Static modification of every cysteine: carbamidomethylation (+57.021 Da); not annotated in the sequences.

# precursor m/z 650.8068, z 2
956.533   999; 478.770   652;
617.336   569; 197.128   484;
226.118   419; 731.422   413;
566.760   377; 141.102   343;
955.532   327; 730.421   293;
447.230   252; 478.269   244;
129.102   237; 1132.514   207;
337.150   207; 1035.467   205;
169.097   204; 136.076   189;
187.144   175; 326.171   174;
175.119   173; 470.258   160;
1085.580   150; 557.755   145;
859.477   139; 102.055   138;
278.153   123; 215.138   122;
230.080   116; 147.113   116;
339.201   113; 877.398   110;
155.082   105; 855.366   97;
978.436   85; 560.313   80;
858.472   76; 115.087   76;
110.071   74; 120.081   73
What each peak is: y(1) +K = 147.113 | y(2) +M = 278.153 | y(6) = 877.398 | y(7) +T = 978.436 | y(8) +G = 1035.467 | y(9) +P = 1132.514 | y(9)++ = 566.760 | b(2) +PA = 169.097 | y(1)-H2O = 129.102 | y(9)-H2O++ = 557.755 | a(2) = 141.102 | int. APG = 226.118 | immonium Y = 136.076
Proposed peptide: PAPGTYCYIMK
Probability correct: 0.99
Formula: C59H89N13O16S2 | Calculated mass: 1299.5992 Da | Mass error: -0.1 ppm | Intensity explained: 30% | Bond coverage: 6 of 10 | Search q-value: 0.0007 | From protein: Surfactant protein C (Sftpc, P21841) | Observed mass: 1299.599 Da | Order not shown by the fragments: P1-A2, Y6-I9

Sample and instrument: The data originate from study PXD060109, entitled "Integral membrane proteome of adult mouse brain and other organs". Sample source (organism): Mus musculus. Recorded for this sample: genotype: wild type; material: lung; extract: integral membrane fraction (carbonate-extracted); time: adult. Digest: trypsin.